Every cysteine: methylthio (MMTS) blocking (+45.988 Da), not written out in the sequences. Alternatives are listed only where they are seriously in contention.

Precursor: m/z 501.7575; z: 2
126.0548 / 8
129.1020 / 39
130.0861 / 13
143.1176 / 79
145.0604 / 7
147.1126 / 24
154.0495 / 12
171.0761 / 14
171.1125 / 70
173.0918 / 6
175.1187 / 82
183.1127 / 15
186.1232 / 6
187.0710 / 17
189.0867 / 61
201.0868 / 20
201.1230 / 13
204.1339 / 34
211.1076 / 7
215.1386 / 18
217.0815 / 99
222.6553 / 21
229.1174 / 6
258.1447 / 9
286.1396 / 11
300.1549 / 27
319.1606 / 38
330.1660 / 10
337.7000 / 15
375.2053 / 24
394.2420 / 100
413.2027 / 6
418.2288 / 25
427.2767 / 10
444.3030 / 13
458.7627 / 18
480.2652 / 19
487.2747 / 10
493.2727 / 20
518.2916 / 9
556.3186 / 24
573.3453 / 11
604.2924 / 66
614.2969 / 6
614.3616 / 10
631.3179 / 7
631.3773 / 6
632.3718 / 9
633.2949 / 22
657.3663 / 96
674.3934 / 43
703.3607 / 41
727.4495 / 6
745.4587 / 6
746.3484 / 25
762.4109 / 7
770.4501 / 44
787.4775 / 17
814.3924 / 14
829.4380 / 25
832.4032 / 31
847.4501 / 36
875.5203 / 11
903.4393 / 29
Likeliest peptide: VAEVGEVDGK (0.99)
Elemental formula: C42H71N11O17
Matched intensity: 34%
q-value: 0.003
Precursor neutral mass: 1001.500 Da
Specificity: one end was not made by the enzyme
Residues whose order the peaks leave open: G5-E6
Peaks accounted for: 129.1020 y1-18 | 130.0861 y1-17 | 143.1176 a2 | 147.1126 y1 | 171.1125 b2 | 186.1232 y2-18 | 204.1339 y2 | 286.1396 internal-EVG | 300.1549 b3 | 319.1606 y3 | 418.2288 y4 | 604.2924 y6 | 703.3607 y7 | 814.3924 y8-18 | 832.4032 y8 | 903.4393 y9

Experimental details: Source species: Marchantia polymorpha. The protease used was trypsin. These are HCD spectra acquired on Orbitrap Exploris 480.